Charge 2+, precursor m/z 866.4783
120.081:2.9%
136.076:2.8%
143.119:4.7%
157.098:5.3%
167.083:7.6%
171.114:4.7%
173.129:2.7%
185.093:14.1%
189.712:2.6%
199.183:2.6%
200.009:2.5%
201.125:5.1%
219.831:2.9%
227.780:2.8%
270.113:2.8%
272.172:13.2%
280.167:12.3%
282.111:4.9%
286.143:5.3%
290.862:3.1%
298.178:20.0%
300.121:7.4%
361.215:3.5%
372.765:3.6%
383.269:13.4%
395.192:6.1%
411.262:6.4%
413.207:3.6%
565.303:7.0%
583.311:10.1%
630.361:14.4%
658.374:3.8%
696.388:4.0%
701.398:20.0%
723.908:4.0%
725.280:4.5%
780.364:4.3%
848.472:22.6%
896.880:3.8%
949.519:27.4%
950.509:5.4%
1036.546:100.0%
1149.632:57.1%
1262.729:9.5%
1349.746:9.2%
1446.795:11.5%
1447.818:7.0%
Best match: GLDPSLISTFAGSTIPR, tentative / GLDPSLISTFAGSTLPR, tentative
I/L variants: identical fragment masses.
Precursor neutral mass: 1730.942 Da
Marked peaks (best match):
272.17 → y2
630.36 → y6
701.40 → y7
848.47 → y8
949.52 → y9
1036.55 → y10
1149.63 → y11
1262.73 → y12
1349.75 → y13
1446.80 → y14
723.91 → y14++
171.11 → b2
286.14 → b3
583.31 → b6
696.39 → b7
565.30 → b6-H2O
143.12 → a2
157.10 → internal PS-CO
167.08 → internal PS-H2O
173.13 → internal SL-CO
185.09 → internal PS
201.13 → internal SL
280.17 → internal PSL-H2O
282.11 → internal DPS-H2O
298.18 → internal PSL
300.12 → internal DPS
411.26 → internal PSLI
413.21 → internal LDPS
120.08 → imm F

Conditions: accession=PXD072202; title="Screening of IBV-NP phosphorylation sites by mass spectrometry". The study's record names Influenza B virus and Influenza B virus (B/Yamanashi/61/2008). Sample conditions: strain: B/Yamanashi/61/2008; extract: in-gel tryptic digest. The digest was prepared with trypsin. The measurements were made on Q Exactive.